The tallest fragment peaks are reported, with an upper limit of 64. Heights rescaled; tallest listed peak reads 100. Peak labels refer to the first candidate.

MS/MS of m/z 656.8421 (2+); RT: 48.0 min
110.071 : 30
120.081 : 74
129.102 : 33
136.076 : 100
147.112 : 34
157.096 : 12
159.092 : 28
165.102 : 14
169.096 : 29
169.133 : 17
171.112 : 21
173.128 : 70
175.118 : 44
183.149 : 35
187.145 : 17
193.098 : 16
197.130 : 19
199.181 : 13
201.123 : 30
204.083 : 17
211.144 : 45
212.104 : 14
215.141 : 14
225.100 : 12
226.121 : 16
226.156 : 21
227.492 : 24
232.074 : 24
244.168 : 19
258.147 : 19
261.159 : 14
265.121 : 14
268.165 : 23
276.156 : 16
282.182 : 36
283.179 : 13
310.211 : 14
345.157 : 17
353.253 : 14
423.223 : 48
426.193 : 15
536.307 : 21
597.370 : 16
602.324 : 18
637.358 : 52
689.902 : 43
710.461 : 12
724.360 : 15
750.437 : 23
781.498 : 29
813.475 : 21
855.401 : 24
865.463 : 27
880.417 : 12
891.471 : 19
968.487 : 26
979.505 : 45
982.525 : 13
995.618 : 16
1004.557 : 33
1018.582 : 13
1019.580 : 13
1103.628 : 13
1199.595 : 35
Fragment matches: 147.112 is y1 +K, 276.156 is y2 +E, 423.223 is y3 +F, 536.307 is y4 +I, 637.358 is y5 +T, 750.437 is y6 +I, 865.463 is y7 +D, 979.505 is y8 +N, 1199.595 is y10 +GY, 171.112 is b2 +LG, 129.102 is y1-H2O, 258.147 is y2-H2O, 120.081 is Imm-F, 136.076 is Imm-Y
Call: LGYNDITIFEK (confident)
Chemical formula: C61H93N13O19; Theoretical neutral mass: 1311.6711 Da; Precursor mass error: -1.1 ppm; Share of listed intensity explained: 34%; Cleavages seen: 10 of 10; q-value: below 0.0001; Measured neutral mass: 1311.670 Da

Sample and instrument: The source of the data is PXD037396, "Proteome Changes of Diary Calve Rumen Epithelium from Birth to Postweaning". This one is from Bos taurus. Sample details: strain: Holstein; material: rumen epithelium. Peptides were generated by digestion with trypsin. MS instrument: Q Exactive HF | fragmentation: HCD.